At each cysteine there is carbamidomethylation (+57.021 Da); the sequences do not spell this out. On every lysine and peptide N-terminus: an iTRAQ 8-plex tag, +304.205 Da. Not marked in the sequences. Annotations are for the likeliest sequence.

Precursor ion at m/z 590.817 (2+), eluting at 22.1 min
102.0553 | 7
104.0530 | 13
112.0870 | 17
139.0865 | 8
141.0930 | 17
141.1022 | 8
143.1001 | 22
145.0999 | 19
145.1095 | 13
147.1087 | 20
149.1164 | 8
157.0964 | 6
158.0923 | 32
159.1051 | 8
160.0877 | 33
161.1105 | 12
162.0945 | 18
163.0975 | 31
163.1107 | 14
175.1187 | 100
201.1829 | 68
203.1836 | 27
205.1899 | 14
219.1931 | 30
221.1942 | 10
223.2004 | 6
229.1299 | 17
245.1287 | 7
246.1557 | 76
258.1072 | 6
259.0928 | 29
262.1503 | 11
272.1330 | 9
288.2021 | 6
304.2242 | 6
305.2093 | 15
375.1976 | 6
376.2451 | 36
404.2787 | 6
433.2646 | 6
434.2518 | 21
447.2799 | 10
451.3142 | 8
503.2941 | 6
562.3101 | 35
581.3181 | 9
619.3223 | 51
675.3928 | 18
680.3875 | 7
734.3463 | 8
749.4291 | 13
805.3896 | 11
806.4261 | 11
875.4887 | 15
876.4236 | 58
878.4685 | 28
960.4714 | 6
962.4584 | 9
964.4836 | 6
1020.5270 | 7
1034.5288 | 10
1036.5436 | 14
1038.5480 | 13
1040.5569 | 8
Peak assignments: y1 +R = 175.1187, y2 +A = 246.1557, y3 +E = 375.1976, y5 +LM = 619.3223, y6 +D = 734.3463, y7 +A = 805.3896, b1 +A = 376.2451, b2 +A = 447.2799, b3 +D = 562.3101, b4 +L = 675.3928, b5 +M = 806.4261, y1-NH3 = 158.0923, y2-NH3 = 229.1299, E immonium = 102.0553, M immonium = 104.0530, R-NH3 immonium = 112.0870, tag ion = 305.2093
Ranking: {"AADLMEAR": "confident, 99%"}
Mods: only the fixed ones; Theoretical neutral mass: 1179.6225 Da; Intensity explained: 39%; Bond coverage: 7 of 7; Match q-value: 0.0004; From protein: L-glutamate gamma-semialdehyde dehydrogenase (putA, B0JY14); Taxon: Microcystis aeruginosa; Measured neutral mass: 1179.619 Da

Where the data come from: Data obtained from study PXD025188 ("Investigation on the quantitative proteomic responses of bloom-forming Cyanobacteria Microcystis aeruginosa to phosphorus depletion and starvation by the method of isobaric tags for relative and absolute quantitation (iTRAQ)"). The biological source of the sample is Microcystis aeruginosa. The study asks how phosphorus limitation changes the proteome of the bloom-forming cyanobacterium Microcystis aeruginosa FACHB-905 and its microcystin production. Cultures were grown for 7 days at 5.4, 0.054 or 0 mg/L phosphorus, and biological replicates were combined in one 8-plex iTRAQ experiment. The runs are the 15 SCX fractions of that single labelled mixture. Enzyme used for proteolysis: trypsin. The spectra come from Q Exactive HF, and fragmentation was by HCD.